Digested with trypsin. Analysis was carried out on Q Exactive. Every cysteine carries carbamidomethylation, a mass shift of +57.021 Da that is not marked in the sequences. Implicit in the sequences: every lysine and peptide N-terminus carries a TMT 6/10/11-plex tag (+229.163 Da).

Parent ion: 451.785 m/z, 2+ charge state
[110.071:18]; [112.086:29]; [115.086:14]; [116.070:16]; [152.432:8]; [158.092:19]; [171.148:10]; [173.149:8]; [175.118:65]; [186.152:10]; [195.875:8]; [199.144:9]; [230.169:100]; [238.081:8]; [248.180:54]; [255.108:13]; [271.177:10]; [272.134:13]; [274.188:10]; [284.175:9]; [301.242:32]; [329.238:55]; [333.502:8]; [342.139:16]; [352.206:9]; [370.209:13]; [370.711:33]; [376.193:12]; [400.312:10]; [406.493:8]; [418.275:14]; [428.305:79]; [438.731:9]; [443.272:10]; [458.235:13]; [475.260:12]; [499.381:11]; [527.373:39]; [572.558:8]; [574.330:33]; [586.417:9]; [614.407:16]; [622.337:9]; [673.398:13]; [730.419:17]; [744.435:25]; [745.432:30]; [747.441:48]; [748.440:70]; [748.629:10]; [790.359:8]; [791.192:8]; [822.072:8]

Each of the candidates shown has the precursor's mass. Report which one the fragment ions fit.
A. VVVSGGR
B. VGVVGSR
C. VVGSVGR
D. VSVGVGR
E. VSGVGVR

Best fit: A
The counts of b and y ions that match are 8 for A, 3 for B, 5 for C, 3 for D and 4 for E.

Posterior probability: 0.99
Ion assignments:
cleaved tag: 230.169
b2: 428.305
y1: 175.118
b1: 329.238
b3: 527.373
y6: 574.330
a1: 301.242
R-NH3 immonium: 112.086
y1-NH3: 158.092
b4: 614.407
y5-NH3: 458.235
y3-NH3: 272.134
y4: 376.193
y5: 475.260
a3: 499.381
a2: 400.312
precursor-NH3^2+: 443.272